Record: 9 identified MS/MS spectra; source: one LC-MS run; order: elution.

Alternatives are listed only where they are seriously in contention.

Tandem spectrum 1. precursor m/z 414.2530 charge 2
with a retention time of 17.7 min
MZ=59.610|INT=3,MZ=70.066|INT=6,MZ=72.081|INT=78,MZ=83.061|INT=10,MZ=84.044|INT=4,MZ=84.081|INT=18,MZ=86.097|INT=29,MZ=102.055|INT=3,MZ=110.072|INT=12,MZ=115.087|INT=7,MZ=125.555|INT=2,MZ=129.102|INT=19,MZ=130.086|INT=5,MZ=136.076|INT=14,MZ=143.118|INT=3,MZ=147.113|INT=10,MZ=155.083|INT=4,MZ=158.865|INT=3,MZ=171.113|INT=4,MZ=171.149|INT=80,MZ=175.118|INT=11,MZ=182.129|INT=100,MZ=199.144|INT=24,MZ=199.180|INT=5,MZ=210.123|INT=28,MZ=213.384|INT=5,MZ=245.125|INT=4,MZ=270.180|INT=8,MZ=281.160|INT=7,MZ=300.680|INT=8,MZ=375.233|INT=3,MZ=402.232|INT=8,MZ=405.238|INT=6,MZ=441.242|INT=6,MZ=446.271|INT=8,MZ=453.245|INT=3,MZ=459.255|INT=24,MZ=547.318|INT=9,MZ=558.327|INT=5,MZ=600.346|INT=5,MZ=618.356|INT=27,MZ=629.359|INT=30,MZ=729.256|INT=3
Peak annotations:
m/z 147.113: y1 +K
m/z 402.232: y4 +PGT
m/z 459.255: y5 +G
m/z 558.327: y6 +V
m/z 629.359: y7 +A
m/z 199.144: b2 +VV
m/z 270.180: b3 +A
m/z 129.102: y1-H2O
m/z 130.086: y1-NH3
m/z 441.242: y5-H2O
m/z 171.149: a2
m/z 143.118: internal-VA-CO
m/z 155.083: internal-GP
m/z 171.113: internal-VA
m/z 70.066: imm P
m/z 72.081: imm V
m/z 84.081: imm K-NH3
Best candidate: VVAVGPGTK
Confidence: very strong
Competing matches: nothing close

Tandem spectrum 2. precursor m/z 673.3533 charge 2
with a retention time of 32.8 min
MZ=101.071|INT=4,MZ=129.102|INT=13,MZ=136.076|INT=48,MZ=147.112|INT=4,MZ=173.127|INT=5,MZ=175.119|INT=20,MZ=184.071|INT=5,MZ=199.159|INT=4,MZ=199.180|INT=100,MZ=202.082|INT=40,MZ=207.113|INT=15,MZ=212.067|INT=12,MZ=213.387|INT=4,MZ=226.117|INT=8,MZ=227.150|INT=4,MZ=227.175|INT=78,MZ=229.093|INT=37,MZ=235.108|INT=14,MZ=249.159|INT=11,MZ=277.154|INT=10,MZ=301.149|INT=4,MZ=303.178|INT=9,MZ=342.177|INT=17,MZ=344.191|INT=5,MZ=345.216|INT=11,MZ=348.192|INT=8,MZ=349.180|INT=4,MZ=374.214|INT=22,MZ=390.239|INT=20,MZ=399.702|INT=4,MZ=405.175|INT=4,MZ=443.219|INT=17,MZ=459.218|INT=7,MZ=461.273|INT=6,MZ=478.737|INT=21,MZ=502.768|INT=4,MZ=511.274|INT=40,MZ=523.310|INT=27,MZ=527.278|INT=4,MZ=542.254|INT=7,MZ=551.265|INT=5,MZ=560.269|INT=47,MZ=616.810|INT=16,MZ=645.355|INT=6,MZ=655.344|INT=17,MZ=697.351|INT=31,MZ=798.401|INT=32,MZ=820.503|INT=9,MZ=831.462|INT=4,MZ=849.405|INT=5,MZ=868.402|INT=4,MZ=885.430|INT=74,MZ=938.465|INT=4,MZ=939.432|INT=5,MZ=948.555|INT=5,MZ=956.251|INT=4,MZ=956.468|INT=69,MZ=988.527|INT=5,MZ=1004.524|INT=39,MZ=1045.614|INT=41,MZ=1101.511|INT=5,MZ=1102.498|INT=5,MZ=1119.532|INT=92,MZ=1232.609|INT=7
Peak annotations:
m/z 175.119: y1 +R
m/z 303.178: y2 +Q
m/z 374.214: y3 +A
m/z 511.274: y4 +H
m/z 697.351: y5 +W
m/z 349.180: y5²⁺
m/z 798.401: y6 +T
m/z 399.702: y6²⁺
m/z 885.430: y7 +S
m/z 443.219: y7²⁺
m/z 956.468: y8 +A
m/z 478.737: y8²⁺
m/z 1119.532: y9 +Y
m/z 560.269: y9²⁺
m/z 1232.609: y10 +L
m/z 616.810: y10²⁺
m/z 227.175: b2 +IL
m/z 390.239: b3 +Y
m/z 461.273: b4 +A
m/z 868.402: y7-NH3
m/z 938.465: y8-H2O
m/z 1101.511: y9-H2O
m/z 1102.498: y9-NH3
m/z 551.265: y9-H2O²⁺
m/z 199.180: a2
m/z 207.113: internal-YA-CO
m/z 235.108: internal-YA
m/z 249.159: internal-LY-CO
m/z 277.154: internal-LY
m/z 348.192: internal-LYA
m/z 101.071: imm Q
m/z 136.076: imm Y
Best candidate: ILYASTWHAQR
Confidence: very strong
Competing matches: nothing close
Probably mixed in: SNVPQYQLLKR/2 at m/z 673.38, with b2 202.082, b3 301.149, y6 820.503, y7 948.555, y8 1045.614

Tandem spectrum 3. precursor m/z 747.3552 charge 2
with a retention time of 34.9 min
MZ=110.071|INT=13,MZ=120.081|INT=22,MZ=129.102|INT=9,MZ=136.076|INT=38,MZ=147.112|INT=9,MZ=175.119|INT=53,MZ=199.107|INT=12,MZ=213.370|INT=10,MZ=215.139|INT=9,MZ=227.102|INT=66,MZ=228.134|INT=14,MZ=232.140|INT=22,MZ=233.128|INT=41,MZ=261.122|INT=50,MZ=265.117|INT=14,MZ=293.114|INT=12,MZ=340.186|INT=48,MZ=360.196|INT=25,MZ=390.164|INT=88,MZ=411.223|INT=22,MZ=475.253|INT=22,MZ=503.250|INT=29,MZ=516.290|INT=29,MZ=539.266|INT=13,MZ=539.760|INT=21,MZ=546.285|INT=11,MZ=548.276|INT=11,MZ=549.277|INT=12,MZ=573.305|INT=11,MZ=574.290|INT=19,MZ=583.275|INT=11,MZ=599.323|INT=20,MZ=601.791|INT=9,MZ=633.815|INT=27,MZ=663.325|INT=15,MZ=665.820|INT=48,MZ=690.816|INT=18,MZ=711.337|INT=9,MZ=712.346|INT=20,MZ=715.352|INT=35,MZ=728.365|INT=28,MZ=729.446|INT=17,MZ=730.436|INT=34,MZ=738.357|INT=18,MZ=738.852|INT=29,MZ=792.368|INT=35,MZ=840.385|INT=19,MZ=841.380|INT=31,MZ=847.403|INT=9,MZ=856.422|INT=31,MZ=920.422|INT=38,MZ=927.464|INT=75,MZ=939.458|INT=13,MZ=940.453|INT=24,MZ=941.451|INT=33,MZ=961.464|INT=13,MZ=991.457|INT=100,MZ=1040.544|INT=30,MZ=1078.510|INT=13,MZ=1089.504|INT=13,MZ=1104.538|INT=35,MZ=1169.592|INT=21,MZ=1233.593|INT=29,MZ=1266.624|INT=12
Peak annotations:
m/z 175.119: y1 +R
m/z 232.140: y2 +G
m/z 360.196: y3 +Q
m/z 516.290: y5 +GV
m/z 663.325: y6 +M[+15.9949]
m/z 792.368: y7 +E
m/z 920.422: y8 +Q
m/z 991.457: y9 +A
m/z 1104.538: y10 +I
m/z 1233.593: y11 +E
m/z 665.820: y12²⁺ +P
m/z 261.122: b2 +YP
m/z 390.164: b3 +E
m/z 503.250: b4 +I
m/z 574.290: b5 +A
m/z 599.323: y6-CH4SO
m/z 728.365: y7-CH4SO
m/z 856.422: y8-CH4SO
m/z 927.464: y9-CH4SO
m/z 1040.544: y10-CH4SO
m/z 1169.592: y11-CH4SO
m/z 233.128: a2
m/z 475.253: a4
m/z 715.352: prec-CH4SO²⁺
m/z 738.357: prec-H2O²⁺
m/z 738.852: prec-NH3²⁺
m/z 199.107: internal-PE-CO
m/z 227.102: internal-PE
m/z 228.134: internal-VQ
m/z 340.186: internal-PEI
m/z 411.223: internal-PEIA
m/z 136.076: imm Y
Best candidate: YPEIAQEM[+15.9949]GVQGR
Confidence: very strong
Competing matches: nothing close

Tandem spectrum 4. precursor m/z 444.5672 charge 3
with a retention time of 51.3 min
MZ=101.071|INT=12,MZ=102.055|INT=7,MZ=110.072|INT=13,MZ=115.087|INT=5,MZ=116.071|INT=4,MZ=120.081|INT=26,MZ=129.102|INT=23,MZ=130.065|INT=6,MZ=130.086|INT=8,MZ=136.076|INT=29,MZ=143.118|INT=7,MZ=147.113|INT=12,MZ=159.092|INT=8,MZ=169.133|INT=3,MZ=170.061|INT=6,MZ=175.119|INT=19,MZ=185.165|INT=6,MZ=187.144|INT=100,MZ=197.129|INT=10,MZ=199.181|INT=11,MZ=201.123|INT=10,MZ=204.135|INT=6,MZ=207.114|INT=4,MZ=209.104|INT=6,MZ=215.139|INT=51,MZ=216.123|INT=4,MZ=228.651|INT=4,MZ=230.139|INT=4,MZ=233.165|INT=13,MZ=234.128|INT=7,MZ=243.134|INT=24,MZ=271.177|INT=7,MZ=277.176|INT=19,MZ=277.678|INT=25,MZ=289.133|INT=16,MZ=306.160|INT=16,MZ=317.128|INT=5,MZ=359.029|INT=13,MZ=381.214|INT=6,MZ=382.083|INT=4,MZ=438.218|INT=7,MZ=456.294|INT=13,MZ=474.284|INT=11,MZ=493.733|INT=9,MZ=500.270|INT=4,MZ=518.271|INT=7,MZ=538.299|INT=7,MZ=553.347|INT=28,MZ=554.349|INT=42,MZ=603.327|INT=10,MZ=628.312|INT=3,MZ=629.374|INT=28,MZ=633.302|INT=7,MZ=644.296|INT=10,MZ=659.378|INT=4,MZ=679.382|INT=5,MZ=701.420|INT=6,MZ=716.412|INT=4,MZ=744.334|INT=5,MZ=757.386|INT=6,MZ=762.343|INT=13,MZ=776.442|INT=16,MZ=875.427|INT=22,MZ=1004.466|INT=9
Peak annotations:
m/z 147.113: y1 +K
m/z 381.214: y3 +FS
m/z 518.271: y4 +H
m/z 633.302: y5 +D
m/z 762.343: y6 +E
m/z 875.427: y7 +I
m/z 438.218: y7²⁺
m/z 1004.466: y8 +E
m/z 215.139: b2 +TL
m/z 129.102: y1-H2O
m/z 130.086: y1-NH3
m/z 744.334: y6-H2O
m/z 493.733: y8-H2O²⁺
m/z 197.129: b2-H2O
m/z 187.144: a2
m/z 102.055: imm E
m/z 110.072: imm H
m/z 120.081: imm F
Best candidate: TLLEIEDHFSK
Confidence: very strong
Competing matches: nothing close

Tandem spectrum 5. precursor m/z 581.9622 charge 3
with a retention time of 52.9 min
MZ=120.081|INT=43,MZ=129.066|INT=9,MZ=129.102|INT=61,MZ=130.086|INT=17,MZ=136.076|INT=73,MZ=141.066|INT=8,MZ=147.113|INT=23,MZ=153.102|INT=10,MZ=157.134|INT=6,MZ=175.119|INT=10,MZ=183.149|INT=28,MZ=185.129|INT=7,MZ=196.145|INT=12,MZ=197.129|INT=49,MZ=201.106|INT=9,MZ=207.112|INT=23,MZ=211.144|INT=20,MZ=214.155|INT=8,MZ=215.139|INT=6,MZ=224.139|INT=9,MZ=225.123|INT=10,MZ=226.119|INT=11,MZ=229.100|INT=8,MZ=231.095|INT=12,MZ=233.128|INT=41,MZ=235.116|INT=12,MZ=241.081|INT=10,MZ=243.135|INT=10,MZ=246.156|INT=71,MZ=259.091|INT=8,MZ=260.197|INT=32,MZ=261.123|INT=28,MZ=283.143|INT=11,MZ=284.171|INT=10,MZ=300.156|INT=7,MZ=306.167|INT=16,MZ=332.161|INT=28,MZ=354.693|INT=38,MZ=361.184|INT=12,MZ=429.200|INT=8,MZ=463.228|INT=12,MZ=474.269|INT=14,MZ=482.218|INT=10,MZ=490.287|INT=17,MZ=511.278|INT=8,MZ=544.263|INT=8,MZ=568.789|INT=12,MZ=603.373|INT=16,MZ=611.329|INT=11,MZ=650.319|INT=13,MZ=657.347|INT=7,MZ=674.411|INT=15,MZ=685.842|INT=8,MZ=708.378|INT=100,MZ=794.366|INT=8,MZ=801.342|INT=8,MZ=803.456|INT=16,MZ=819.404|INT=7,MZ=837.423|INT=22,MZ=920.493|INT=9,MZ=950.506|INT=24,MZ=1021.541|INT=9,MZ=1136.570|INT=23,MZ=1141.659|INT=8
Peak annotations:
m/z 175.119: y1 +R
m/z 246.156: y2 +A
m/z 361.184: y3 +D
m/z 474.269: y4 +I
m/z 611.329: y5 +H
m/z 306.167: y5²⁺
m/z 708.378: y6 +P
m/z 354.693: y6²⁺
m/z 837.423: y7 +E
m/z 950.506: y8 +L
m/z 1021.541: y9 +A
m/z 511.278: y9²⁺
m/z 1136.570: y10 +D
m/z 568.789: y10²⁺
m/z 650.319: y11²⁺ +Y
m/z 685.842: y12²⁺ +A
m/z 544.263: y14³⁺ +PY
m/z 211.144: b2 +LP
m/z 794.366: b7
m/z 819.404: y7-H2O
m/z 183.149: a2
m/z 157.134: internal-AL-CO
m/z 185.129: internal-AL
m/z 215.139: internal-LE-CO
m/z 225.123: internal-LE-H2O
m/z 233.128: internal-PY-CO
m/z 243.135: internal-LE
m/z 261.123: internal-PY
m/z 300.156: internal-DAL
m/z 332.161: internal-PYA
m/z 429.200: internal-DALE
m/z 463.228: internal-PHID
m/z 136.076: imm Y
Best candidate: LPYAYDALEPHIDAR
Confidence: very strong
Competing matches: nothing close

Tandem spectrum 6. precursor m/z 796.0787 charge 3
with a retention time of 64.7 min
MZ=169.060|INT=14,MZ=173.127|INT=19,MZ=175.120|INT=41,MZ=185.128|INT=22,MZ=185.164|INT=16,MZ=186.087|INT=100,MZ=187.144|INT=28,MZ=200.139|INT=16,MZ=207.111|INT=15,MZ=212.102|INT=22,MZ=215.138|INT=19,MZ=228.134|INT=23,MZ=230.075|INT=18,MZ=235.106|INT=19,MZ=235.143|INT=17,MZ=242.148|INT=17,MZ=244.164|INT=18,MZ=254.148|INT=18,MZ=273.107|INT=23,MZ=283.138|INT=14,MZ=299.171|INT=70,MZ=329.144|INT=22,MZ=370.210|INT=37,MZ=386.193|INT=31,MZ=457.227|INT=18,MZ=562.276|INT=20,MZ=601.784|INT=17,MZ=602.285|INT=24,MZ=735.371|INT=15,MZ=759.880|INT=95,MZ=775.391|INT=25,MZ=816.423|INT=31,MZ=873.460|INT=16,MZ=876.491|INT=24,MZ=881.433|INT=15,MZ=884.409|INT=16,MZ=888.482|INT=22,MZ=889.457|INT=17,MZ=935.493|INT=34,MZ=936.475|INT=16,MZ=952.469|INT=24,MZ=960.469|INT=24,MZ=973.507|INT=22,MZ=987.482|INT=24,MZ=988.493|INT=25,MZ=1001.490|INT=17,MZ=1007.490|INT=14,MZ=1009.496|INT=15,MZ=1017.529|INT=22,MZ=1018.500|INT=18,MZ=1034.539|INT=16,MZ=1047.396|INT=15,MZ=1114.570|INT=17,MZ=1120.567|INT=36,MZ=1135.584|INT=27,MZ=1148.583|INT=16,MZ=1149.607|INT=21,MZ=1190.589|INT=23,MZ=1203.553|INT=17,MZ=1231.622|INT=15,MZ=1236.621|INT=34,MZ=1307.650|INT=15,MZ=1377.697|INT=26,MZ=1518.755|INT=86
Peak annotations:
m/z 562.276: y5
m/z 775.391: y7 +NV
m/z 888.482: y8 +L
m/z 1017.529: y9 +E
m/z 873.460: b8
m/z 987.482: b9 +N
m/z 988.493: b9 iso1
Best candidate: LGIYNPNTNPATIELNVDNSVK
Confidence: strong
Competing matches: nothing close

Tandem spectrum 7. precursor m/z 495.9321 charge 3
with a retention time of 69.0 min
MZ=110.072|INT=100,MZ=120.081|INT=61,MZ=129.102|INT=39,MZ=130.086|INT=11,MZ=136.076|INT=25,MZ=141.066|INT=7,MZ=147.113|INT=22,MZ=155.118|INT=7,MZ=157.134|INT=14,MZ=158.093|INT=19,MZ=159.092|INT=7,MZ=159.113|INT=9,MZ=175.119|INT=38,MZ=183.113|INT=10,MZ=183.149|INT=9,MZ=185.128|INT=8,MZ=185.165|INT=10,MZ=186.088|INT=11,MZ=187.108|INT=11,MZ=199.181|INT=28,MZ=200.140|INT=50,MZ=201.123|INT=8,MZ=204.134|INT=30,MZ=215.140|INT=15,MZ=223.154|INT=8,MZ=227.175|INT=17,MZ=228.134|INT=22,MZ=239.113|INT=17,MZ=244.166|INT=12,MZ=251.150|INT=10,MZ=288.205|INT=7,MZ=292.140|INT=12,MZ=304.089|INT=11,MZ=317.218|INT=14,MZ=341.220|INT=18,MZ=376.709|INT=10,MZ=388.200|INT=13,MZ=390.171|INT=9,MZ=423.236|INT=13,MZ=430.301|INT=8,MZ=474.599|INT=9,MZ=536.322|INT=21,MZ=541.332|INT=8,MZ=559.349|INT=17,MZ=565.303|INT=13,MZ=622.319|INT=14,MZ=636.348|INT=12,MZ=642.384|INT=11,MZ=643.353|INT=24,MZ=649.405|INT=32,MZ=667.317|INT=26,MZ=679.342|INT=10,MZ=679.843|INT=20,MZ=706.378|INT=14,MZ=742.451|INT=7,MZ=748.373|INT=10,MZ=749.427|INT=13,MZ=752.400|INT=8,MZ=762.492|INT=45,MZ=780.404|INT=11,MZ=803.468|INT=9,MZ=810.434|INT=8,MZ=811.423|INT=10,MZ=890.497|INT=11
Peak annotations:
m/z 147.113: y1 +K
m/z 204.134: y2 +G
m/z 317.218: y3 +L
m/z 159.113: y3²⁺
m/z 430.301: y4 +L
m/z 559.349: y5 +E
m/z 706.378: y6 +M[+15.9949]
m/z 292.140: b3 +GPH
m/z 667.317: b6 +IFD
m/z 780.404: b7 +I
m/z 129.102: y1-H2O
m/z 130.086: y1-NH3
m/z 187.108: y2-NH3
m/z 541.332: y5-H2O
m/z 642.384: y6-CH4SO
m/z 474.599: prec-CH4SO³⁺
m/z 390.171: internal-IM[+15.9949]E
m/z 110.072: imm H
m/z 120.081: imm F
Best candidate: GPHIFDIM[+15.9949]ELLGK
Confidence: very strong
Competing matches: nothing close
Probably mixed in: NLLLIFTR/2 at m/z 495.31, with y1 175.119, b2 228.134, b3 341.220, y3 423.236, y4 536.322, y5 649.405, y6 762.492

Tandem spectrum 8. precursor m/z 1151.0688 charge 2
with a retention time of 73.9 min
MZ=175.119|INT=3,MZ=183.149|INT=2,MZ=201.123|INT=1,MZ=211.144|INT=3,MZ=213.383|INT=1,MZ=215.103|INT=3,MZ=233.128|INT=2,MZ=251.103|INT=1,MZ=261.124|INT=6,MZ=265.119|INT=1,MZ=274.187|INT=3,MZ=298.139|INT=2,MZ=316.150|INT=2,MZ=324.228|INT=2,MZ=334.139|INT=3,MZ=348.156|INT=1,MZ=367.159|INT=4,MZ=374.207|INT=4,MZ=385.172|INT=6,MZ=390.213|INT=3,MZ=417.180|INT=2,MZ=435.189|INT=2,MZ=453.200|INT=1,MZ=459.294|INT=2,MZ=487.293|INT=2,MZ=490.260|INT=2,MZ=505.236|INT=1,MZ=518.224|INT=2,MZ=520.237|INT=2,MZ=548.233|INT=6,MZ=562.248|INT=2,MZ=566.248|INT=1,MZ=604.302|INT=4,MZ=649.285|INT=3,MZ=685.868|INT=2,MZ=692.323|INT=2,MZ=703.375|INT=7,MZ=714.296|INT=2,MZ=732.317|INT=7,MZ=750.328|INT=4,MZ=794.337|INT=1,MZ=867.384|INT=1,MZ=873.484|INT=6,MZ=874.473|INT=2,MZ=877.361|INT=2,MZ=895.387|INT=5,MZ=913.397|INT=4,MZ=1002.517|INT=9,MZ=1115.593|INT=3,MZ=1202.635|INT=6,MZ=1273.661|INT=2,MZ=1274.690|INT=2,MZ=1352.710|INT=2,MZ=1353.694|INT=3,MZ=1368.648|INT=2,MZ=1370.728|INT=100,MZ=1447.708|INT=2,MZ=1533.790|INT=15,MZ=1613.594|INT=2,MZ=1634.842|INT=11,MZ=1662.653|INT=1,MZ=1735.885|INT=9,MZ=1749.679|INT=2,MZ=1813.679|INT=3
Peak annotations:
m/z 175.119: y1 +R
m/z 274.187: y2 +V
m/z 490.260: y4 +SE
m/z 604.302: y5 +N
m/z 703.375: y6 +V
m/z 873.484: y8 +GI
m/z 1002.517: y9 +E
m/z 1115.593: y10 +I
m/z 1202.635: y11 +S
m/z 1273.661: y12 +A
m/z 1370.728: y13 +P
m/z 685.868: y13²⁺
m/z 1533.790: y14 +Y
m/z 1634.842: y15 +T
m/z 1735.885: y16 +T
m/z 215.103: b2 +DV
m/z 316.150: b3 +T
m/z 566.248: b5 +SY
m/z 1352.710: y13-H2O
m/z 1353.694: y13-NH3
m/z 298.139: b3-H2O
m/z 385.172: b4-H2O
m/z 548.233: b5-H2O
m/z 649.285: b6-H2O
m/z 750.328: b7-H2O
m/z 913.397: b8-H2O
m/z 201.123: internal-VT
m/z 233.128: internal-YP-CO
m/z 251.103: internal-SY
m/z 261.124: internal-YP
m/z 265.119: internal-YT
m/z 453.200: internal-TSYT
Best candidate: DVTSYTTYPASIEGIVNSEVR
Confidence: very strong
Competing matches: nothing close

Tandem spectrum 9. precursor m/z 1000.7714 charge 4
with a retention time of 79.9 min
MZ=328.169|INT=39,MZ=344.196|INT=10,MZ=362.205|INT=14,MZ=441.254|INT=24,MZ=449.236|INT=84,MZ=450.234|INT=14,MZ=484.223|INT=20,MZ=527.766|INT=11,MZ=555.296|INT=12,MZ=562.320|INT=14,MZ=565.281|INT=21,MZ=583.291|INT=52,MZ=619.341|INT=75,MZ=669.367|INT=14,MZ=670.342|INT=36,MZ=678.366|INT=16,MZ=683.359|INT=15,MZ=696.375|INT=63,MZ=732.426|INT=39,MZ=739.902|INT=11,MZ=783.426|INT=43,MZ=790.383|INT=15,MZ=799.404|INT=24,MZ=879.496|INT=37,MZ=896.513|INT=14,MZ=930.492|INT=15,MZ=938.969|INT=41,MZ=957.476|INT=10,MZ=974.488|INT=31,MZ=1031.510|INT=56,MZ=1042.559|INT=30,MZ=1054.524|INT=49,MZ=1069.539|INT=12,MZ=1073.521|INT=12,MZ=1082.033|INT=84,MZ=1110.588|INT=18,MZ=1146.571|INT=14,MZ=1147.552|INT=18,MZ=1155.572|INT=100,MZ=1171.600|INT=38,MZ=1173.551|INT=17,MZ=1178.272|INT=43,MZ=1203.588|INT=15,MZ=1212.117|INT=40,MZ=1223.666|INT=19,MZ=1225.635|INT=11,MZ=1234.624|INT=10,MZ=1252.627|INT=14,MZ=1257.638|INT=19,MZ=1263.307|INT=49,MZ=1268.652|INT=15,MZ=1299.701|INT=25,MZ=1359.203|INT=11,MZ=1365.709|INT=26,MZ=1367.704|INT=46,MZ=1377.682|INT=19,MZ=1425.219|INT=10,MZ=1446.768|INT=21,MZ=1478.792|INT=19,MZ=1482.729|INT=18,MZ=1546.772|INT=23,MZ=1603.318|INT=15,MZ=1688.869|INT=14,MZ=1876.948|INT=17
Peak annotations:
m/z 362.205: y3 +QSK
m/z 449.236: y4 +S
m/z 562.320: y5 +I
m/z 619.341: y6 +G
m/z 732.426: y7 +L
m/z 879.496: y8 +F
m/z 1042.559: y9 +Y
m/z 1171.600: y10 +E
m/z 1299.701: y11 +K
m/z 1446.768: y12 +F
m/z 1688.869: y14 +NQ
m/z 938.969: y16²⁺ +GM
m/z 974.488: y17²⁺ +A
m/z 1031.510: y18²⁺ +N
m/z 1082.033: y19²⁺ +T
m/z 1155.572: y20²⁺ +F
m/z 1212.117: y21²⁺ +L
m/z 1268.652: y22²⁺ +L
m/z 1367.704: y24²⁺ +PT
m/z 1425.219: y25²⁺ +D
m/z 1482.729: y26²⁺ +D
m/z 1546.772: y27²⁺ +K
m/z 1603.318: y28²⁺ +I
m/z 1178.272: y31³⁺ +PMV
m/z 1263.307: y34³⁺ +PSA
m/z 696.375: b7
m/z 344.196: y3-H2O
m/z 1073.521: y19-NH3²⁺
m/z 1146.571: y20-H2O²⁺
m/z 1203.588: y21-NH3²⁺
m/z 678.366: b7-H2O
m/z 328.169: internal-PMV
m/z 441.254: internal-PMVI
m/z 484.223: internal-PSAPM
m/z 583.291: internal-PSAPMV
Best candidate: IVPSAPMVIKDDPTLLFTNAGMNQFKEYFLGISQSK
Confidence: very strong
Competing matches: nothing close

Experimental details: Species sampled: Maribacter sp. MAR_2009_72. Sample details: strain: MAR_2009_72 (DSM 29384); material: cells; medium: HaHa_100V with 0.3 g/L casamino acids; treatment: galactose; dose: 2 g/L; time: harvest at OD600 0.25. Protease used: trypsin. The fragmentation method was HCD, and the measurements were made on Q Exactive HF.